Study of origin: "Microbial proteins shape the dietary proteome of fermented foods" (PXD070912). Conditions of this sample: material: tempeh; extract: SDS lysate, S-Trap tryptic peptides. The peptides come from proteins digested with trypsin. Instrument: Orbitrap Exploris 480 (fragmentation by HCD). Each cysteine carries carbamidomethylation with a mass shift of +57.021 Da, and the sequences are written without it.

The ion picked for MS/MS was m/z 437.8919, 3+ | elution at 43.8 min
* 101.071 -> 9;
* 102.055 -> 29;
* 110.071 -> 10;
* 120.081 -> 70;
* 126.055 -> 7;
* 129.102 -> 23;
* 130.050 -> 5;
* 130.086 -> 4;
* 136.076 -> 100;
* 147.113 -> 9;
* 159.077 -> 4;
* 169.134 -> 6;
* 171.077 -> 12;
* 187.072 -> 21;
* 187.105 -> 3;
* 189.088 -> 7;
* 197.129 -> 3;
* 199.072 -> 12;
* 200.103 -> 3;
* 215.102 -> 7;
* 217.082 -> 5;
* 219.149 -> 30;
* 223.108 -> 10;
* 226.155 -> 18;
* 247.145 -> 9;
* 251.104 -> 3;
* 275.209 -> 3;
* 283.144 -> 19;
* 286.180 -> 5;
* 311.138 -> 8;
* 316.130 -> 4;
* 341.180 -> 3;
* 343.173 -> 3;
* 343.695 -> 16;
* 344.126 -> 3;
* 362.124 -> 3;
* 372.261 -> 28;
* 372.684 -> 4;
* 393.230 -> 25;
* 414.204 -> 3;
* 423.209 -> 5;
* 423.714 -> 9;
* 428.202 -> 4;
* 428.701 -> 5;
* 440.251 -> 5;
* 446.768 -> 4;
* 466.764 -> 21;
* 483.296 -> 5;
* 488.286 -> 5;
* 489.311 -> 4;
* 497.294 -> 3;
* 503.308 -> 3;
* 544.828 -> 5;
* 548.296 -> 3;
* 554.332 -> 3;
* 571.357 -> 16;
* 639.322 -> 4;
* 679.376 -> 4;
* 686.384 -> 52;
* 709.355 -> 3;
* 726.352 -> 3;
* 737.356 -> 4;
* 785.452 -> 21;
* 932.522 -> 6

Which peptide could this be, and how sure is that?
ESYFVDAQPKK
Confidence: 99%

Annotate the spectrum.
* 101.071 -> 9 imm. Q;
* 102.055 -> 29 a1;
* 110.071 -> 10 unassigned;
* 120.081 -> 70 imm. F;
* 126.055 -> 7 unassigned;
* 129.102 -> 23 y1-H2O;
* 130.050 -> 5 unassigned;
* 130.086 -> 4 y1-NH3;
* 136.076 -> 100 imm. Y;
* 147.113 -> 9 y1;
* 159.077 -> 4 int. DA-CO;
* 169.134 -> 6 unassigned;
* 171.077 -> 12 unassigned;
* 187.072 -> 21 int. DA;
* 187.105 -> 3 unassigned;
* 189.088 -> 7 a2;
* 197.129 -> 3 unassigned;
* 199.072 -> 12 b2-H2O;
* 200.103 -> 3 int. AQ;
* 215.102 -> 7 int. VD;
* 217.082 -> 5 b2;
* 219.149 -> 30 int. FV-CO;
* 223.108 -> 10 int. SY-CO;
* 226.155 -> 18 int. PK;
* 247.145 -> 9 int. FV;
* 251.104 -> 3 int. SY;
* 275.209 -> 3 y2;
* 283.144 -> 19 int. YF-CO;
* 286.180 -> 5 y5++;
* 311.138 -> 8 int. YF;
* 316.130 -> 4 unassigned;
* 341.180 -> 3 unassigned;
* 343.173 -> 3 unassigned;
* 343.695 -> 16 y6++;
* 344.126 -> 3 unassigned;
* 362.124 -> 3 unassigned;
* 372.261 -> 28 y3;
* 372.684 -> 4 unassigned;
* 393.230 -> 25 y7++;
* 414.204 -> 3 unassigned;
* 423.209 -> 5 unassigned;
* 423.714 -> 9 unassigned;
* 428.202 -> 4 unassigned;
* 428.701 -> 5 unassigned;
* 440.251 -> 5 unassigned;
* 446.768 -> 4 unassigned;
* 466.764 -> 21 y8++;
* 483.296 -> 5 y4-NH3;
* 488.286 -> 5 unassigned;
* 489.311 -> 4 unassigned;
* 497.294 -> 3 unassigned;
* 503.308 -> 3 unassigned;
* 544.828 -> 5 unassigned;
* 548.296 -> 3 y9++;
* 554.332 -> 3 y5-NH3;
* 571.357 -> 16 y5;
* 639.322 -> 4 unassigned;
* 679.376 -> 4 unassigned;
* 686.384 -> 52 y6;
* 709.355 -> 3 unassigned;
* 726.352 -> 3 unassigned;
* 737.356 -> 4 unassigned;
* 785.452 -> 21 y7;
* 932.522 -> 6 y8

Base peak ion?
The signal at m/z 136.076 is annotated imm. Y: the immonium ion of tyrosine.

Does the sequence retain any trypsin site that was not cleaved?
Yes; the enzyme missed 1, after K10.